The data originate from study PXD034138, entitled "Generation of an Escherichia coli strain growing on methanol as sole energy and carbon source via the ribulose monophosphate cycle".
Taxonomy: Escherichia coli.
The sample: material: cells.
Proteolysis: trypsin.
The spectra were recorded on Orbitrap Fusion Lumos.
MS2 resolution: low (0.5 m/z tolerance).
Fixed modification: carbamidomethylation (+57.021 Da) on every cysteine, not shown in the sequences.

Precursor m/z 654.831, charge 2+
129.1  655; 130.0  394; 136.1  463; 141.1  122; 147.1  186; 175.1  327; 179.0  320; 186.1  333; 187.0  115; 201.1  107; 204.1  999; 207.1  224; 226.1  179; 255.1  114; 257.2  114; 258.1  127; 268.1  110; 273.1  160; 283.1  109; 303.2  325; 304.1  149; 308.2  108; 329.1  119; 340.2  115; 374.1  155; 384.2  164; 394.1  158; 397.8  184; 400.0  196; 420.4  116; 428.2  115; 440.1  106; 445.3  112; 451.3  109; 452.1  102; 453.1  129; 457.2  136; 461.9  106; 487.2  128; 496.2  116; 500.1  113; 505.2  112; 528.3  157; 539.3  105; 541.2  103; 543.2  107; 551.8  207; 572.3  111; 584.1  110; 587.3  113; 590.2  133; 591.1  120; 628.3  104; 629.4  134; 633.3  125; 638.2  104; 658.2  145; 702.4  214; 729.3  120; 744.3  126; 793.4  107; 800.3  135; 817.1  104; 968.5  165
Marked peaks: 147.1 [y1]; 204.1 [y2]; 303.2 [y3]; 445.3 [y5]; 587.3 [y7]; 702.4 [y8]; 551.8 [y12 2+]; 207.1 [b1]; 308.2 [b2]; 793.4 [b7]; 129.1 [y1-H2O]; 186.1 [y2-H2O]; 428.2 [y5-NH3]; 179.0 [a1]; 451.3 [a4]; 136.1 [immonium Y]
Proposed sequence: (+43.01)-YTGNKDAAAAVGK
Confidence: 90%
Modified residues: carbamylation on the N-terminus; Formula: C55H89N17O20; Calculated mass: 1307.6470 Da; Share of listed intensity explained: 41%; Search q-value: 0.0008; Source protein: Large ribosomal subunit protein uL18 (rplR, P0C020); Residues: 64-76